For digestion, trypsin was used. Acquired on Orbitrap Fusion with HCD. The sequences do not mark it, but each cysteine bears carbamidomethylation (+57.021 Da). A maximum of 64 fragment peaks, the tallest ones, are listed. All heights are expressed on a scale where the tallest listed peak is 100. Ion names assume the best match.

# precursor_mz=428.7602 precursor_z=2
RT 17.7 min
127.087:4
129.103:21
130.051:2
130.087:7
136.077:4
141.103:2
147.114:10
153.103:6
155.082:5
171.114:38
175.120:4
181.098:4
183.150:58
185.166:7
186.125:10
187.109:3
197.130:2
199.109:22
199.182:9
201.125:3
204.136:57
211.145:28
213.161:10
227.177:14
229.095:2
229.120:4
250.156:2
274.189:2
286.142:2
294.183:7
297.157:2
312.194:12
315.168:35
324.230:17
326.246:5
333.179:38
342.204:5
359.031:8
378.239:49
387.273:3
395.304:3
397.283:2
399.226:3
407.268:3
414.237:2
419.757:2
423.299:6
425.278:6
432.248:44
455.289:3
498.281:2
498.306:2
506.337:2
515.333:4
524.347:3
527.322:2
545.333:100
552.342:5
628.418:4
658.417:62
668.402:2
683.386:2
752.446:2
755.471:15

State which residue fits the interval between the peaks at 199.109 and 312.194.
Observed 113.085, residue mass 113.084, matched to leucine or isoleucine (L/I).

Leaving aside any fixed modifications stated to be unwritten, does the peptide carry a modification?
No modifications to list.

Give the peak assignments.
m/z 147.114: y1
m/z 204.136: y2
m/z 333.179: y3
m/z 432.248: y4
m/z 545.333: y5
m/z 658.417: y6
m/z 755.471: y7
m/z 378.239: y7 2+
m/z 199.109: b2
m/z 312.194: b3
m/z 425.278: b4
m/z 524.347: b5
m/z 129.103: y1-H2O
m/z 130.087: y1-NH3
m/z 186.125: y2-H2O
m/z 187.109: y2-NH3
m/z 315.168: y3-H2O
m/z 414.237: y4-H2O
m/z 527.322: y5-H2O
m/z 181.098: b2-H2O
m/z 294.183: b3-H2O
m/z 407.268: b4-H2O
m/z 506.337: b5-H2O
m/z 171.114: a2
m/z 397.283: a4
m/z 419.757: prec-H2O 2+
m/z 183.150: int. PI-CO
m/z 185.166: int. LV-CO
m/z 199.182: int. IL-CO
m/z 201.125: int. VE-CO
m/z 211.145: int. PI
m/z 213.161: int. LV
m/z 227.177: int. IL
m/z 229.120: int. VE
m/z 286.142: int. VEG
m/z 324.230: int. PIL
m/z 326.246: int. ILV
m/z 342.204: int. LVE
m/z 399.226: int. LVEG
m/z 423.299: int. PILV
m/z 455.289: int. ILVE
m/z 552.342: int. PILVE

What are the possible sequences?
TPILVEGK
ID confidence: very strong

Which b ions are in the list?
b2, b3, b4 and b5.

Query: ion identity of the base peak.
At m/z 545.333: y5, corresponding to the last 5 residues (LVEGK), charge 1+.